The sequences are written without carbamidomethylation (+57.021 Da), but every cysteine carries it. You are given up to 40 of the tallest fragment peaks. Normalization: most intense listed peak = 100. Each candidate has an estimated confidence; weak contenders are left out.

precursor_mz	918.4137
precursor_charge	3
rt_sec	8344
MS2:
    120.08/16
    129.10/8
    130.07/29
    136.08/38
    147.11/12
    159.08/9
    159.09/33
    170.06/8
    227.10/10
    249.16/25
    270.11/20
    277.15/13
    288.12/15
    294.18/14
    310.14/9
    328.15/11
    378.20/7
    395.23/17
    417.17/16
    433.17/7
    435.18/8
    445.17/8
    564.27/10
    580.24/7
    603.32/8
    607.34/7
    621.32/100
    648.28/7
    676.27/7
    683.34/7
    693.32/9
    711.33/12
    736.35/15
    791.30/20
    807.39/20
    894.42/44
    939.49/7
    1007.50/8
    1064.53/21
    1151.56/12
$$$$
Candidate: YLTGEFPGDYGWDTSGLSADPETFK, probability 0.99
Modifications: none | Elemental formula: C126H173N27O43 | Share of listed intensity explained: 85% | Bonds covered: 14 of 24 | From protein: Chlorophyll a-b binding protein, chloroplastic (D9Q98_003898, A0A9D4YXW0) | Protein positions: 58-82 | Taxon: Chlorella vulgaris | Measured neutral mass: 2752.219 Da | Specificity: one end was not made by the enzyme | Order taken from the database: Y1-L2, G4-E5, P7-T14, P21-E22
Assigned peaks: y1 147.11, y2 294.18, y3 395.23, y5 621.32, y6 736.35, y7 807.39, y8 894.42, y9 1007.50, y10 1064.53, y11 1151.56, b2 277.15, b3 378.20, b5 564.27, b6 711.33, y1-H2O 129.10, y5-H2O 603.32, b6-H2O 693.32, a2 249.16, a6 683.34, int(TG) 159.08, int(PE) 227.10, int(PGD) 270.11, int(TGE) 288.12, int(PET-H2O) 310.14, int(PET) 328.15, int(FPGD) 417.17, int(PGDY) 433.17, int(PGDYGW) 676.27, imm. F 120.08, imm. Y 136.08, imm. W 159.09

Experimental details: The sample was sourced from Chlorella vulgaris. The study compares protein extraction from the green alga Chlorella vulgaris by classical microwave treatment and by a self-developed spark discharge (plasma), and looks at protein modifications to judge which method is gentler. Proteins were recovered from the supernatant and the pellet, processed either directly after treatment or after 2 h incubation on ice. Sample conditions: material: whole cells; treatment: spark discharge; extract: pellet; time: directly processed. Digest: trypsin. Fragmentation by HCD; spectra measured on Q Exactive.